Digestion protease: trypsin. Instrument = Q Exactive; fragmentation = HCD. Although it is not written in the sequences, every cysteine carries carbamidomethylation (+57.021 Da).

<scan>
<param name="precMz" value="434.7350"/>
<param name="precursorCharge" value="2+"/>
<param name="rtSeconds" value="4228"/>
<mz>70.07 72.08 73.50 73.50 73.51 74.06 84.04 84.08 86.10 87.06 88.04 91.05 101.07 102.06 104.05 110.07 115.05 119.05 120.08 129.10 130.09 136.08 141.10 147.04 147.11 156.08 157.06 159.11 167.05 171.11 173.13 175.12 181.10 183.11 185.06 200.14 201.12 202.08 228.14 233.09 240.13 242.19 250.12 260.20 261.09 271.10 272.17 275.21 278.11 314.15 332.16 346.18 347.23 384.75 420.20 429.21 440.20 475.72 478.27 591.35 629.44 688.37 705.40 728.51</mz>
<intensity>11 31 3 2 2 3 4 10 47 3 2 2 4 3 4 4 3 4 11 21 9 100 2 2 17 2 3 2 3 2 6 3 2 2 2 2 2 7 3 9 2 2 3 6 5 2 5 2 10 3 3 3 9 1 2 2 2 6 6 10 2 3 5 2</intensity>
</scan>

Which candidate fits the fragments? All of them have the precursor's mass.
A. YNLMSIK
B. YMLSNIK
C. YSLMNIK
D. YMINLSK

Final answer: A, YNLMSIK. Matched b and y ion counts: 7 for A, 3 for B, 3 for C and 3 for D.

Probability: 99%
Assigned peaks: {"imm(K-NH3)": 84.08, "imm(L/I)": 86.10, "imm(N)": 87.06, "imm(M)": 104.05, "y1-H2O+": 129.10, "y1-NH3+": 130.09, "imm(Y)": 136.08, "y1+": 147.11, "internal SI-CO": 173.13, "internal SI-H2O": 183.11, "internal NL-CO": 200.14, "internal SI": 201.12, "internal NL": 228.14, "y2-H2O+": 242.19, "a2+": 250.12, "y2+": 260.20, "b2-NH3+": 261.09, "b2+": 278.11, "internal LMS-H2O": 314.15, "internal LMS": 332.16, "y3+": 347.23, "y4+": 478.27, "y5+": 591.35, "y6-NH3+": 688.37, "y6+": 705.40}